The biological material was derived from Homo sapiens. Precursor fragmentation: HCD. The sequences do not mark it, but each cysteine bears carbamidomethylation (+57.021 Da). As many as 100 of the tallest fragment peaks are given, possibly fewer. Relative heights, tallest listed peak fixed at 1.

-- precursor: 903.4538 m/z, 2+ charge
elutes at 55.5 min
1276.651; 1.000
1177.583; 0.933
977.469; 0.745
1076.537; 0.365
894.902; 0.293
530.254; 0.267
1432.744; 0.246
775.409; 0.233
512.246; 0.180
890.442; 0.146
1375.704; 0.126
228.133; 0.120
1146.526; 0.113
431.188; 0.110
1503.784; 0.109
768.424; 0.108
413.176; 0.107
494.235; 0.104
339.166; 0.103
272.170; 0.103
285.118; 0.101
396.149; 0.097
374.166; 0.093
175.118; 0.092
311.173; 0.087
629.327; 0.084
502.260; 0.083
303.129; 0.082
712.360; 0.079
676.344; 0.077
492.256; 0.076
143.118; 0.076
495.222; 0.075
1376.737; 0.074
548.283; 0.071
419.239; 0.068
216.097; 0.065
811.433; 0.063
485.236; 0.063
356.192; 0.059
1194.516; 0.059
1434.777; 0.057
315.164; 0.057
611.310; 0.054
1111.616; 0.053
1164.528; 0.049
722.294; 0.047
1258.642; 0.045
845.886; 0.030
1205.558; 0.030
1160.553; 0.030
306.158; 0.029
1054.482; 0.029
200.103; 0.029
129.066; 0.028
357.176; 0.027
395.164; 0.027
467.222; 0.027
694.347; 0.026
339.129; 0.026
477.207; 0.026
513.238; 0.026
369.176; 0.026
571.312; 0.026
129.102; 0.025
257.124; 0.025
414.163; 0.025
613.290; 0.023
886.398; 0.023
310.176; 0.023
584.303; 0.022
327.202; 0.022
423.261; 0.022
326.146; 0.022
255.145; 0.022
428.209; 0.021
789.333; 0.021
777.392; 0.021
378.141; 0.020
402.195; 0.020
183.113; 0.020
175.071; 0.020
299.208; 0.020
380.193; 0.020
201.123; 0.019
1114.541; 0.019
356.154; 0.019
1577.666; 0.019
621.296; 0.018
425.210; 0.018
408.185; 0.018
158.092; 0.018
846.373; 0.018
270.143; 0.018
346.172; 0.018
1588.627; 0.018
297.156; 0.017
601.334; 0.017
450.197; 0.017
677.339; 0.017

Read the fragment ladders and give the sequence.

Charge 2+ and m/z 903.4538 put the neutral mass of the precursor at 1804.893 Da.

Stepping through the y ions from the C-terminus, beginning from water plus a proton (19.018):
y1 175.118: +156.100 = R
y2 306.158: +131.040 = M
y3 419.239: +113.081 = L/I
y4 548.283: +129.044 = E
y5 676.344: +128.061 = Q
y6 775.409: +99.065 = V
y7 890.442: +115.033 = D
y8 977.469: +87.027 = S
y9 1076.537: +99.068 = V
y10 1177.583: +101.046 = T
y11 1276.651: +99.068 = V
y? 1432.744: +156.093 = a gap, perhaps R, or G + V
y? 1503.784: +71.040 = A
Between the last y ion and the whole peptide (MH+): 302.12 = a stretch that the mass alone does not identify

b ladder from the N-terminus, baseline proton = 1.007:
b2 175.071: +174.064 = perhaps S + S
b3 303.129: +128.058 = Q
b4 374.166: +71.037 = A
b5 431.188: +57.022 = G
b6 530.254: +99.066 = V
b7 629.327: +99.073 = V

That gives {174.064}QAGVVTVSDVQELMR; these steps do not settle the rest. L = Leu or Ile.

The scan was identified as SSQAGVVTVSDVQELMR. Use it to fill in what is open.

174.064 = SS (calculated 174.064)
Calculated mass 1804.899 Da; observed 1804.893 Da.

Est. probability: 99%
Peaks accounted for:
1276.651,y11
1177.583,y10
977.469,y8
1076.537,y9
530.254,b6
1432.744,y13
775.409,y6
512.246,b6-H2O
890.442,y7
228.133,VQ internal
431.188,b5
1503.784,y14
413.176,b5-H2O
339.166,VQE-H2O internal
285.118,b3-H2O
374.166,b4
175.118,y1
629.327,b7
502.260,a6
303.129,b3
712.360,b8-H2O
676.344,y5
548.283,y4
419.239,y3
216.097,SQ internal
811.433,b9-H2O
356.192,QAGV internal
611.310,b7-H2O
1160.553,y10-NH3
306.158,y2
200.103,QA internal
129.066,AG internal
357.176,VQE internal
257.124,QAG internal
414.163,b5-NH3
327.202,AGVV internal
183.113,VT-H2O internal
175.071,b2
201.123,VT internal
356.154,b4-H2O
158.092,y1-NH3
346.172,a4